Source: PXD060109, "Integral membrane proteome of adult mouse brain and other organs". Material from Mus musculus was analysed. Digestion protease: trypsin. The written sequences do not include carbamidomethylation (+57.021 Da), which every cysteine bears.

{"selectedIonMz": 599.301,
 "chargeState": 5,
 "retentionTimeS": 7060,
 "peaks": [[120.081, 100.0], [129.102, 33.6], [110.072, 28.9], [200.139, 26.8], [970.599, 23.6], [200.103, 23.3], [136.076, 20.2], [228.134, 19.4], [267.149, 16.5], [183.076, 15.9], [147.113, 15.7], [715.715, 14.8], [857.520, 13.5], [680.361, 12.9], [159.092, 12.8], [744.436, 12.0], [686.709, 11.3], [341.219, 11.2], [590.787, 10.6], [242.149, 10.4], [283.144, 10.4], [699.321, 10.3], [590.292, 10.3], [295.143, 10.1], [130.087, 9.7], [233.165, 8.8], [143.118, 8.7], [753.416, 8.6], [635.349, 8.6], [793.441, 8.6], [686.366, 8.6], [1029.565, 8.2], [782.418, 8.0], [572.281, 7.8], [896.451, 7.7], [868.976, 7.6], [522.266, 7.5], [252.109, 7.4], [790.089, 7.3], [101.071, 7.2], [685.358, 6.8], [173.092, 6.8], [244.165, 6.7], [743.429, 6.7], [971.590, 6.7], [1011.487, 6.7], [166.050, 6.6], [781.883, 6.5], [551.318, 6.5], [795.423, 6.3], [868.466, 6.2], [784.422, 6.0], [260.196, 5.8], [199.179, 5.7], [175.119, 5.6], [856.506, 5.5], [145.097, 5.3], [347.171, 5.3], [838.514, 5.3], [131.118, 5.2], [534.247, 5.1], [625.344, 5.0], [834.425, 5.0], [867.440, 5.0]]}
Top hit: FYNHPVHFVFHDTKLDAMLEEFKK (confidence 60%)
Ions assigned: 110.07 = imm. H | 120.08 = imm. F | 129.10 = y1-18 | 130.09 = y1-17 | 136.08 = imm. Y | 147.11 = y1 | 283.14 = a2 | 551.32 = y4 | 680.36 = y5 | 793.44 = y6